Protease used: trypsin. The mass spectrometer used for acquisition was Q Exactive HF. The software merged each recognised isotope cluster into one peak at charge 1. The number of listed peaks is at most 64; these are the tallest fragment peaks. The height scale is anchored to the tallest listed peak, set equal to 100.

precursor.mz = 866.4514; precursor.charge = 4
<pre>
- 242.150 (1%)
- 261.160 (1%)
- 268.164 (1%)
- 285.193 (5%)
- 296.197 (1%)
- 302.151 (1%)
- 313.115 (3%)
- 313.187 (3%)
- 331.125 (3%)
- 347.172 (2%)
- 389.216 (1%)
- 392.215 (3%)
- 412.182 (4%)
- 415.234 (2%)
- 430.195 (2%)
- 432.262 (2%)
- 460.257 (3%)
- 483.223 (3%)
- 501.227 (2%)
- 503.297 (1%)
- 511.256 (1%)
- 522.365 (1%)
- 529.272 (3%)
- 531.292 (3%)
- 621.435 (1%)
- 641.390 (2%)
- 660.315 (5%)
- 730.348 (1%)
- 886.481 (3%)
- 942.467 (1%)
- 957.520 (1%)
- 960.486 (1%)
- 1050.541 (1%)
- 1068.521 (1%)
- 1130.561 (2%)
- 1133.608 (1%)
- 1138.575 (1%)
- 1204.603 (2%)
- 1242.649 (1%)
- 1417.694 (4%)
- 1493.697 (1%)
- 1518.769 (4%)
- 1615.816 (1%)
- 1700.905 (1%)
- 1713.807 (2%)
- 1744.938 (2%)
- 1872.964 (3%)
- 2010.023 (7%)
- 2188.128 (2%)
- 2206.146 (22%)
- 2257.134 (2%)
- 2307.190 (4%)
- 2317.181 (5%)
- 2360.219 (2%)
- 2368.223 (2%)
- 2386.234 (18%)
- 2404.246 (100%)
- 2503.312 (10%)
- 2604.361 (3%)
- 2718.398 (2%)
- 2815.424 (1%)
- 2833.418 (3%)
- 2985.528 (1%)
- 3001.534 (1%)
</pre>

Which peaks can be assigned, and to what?
242.15 [int(GAL)]; 261.16 [int(LF)]; 285.19 [a(4)]; 313.12 [int(DNT-H2O)]; 313.19 [b(4)]; 331.13 [int(DNT)]; 389.22 [int(GALF)]; 392.22 [y(4)]; 430.20 [int(VDNT)]; 432.26 [a(5)]; 460.26 [b(5)]; 503.30 [a(6)]; 529.27 [y(5)]; 531.29 [b(6)]; 660.32 [y(6)]; 886.48 [y(8)]; 942.47 [b(10)-H2O]; 960.49 [b(10)]; 1242.65 [y(12)]; 1518.77 [y(14)]; 1615.82 [y(15)]; 1872.96 [y(17)]; 2010.02 [y(18)]; 2188.13 [y(20)-H2O]; 2206.15 [y(20)]; 2307.19 [y(21)]; 2317.18 [b(22)-NH3]; 2386.23 [y(22)-H2O]; 2404.25 [y(22)]; 2503.31 [y(23)]; 2604.36 [y(24)]; 2718.40 [y(25)]; 2815.42 [y(26)-H2O]; 2833.42 [y(26)]; 2985.53 [y(28)-H2O]

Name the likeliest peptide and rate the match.
AGALFAVDNTVPTPVHTRPFELGADLIMHSGTK
ID confidence: 98%

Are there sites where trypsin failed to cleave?
None were missed.

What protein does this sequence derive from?
Cystathionine gamma-synthase (metB3, A0ABY3ZDI7), residues 179 to 211.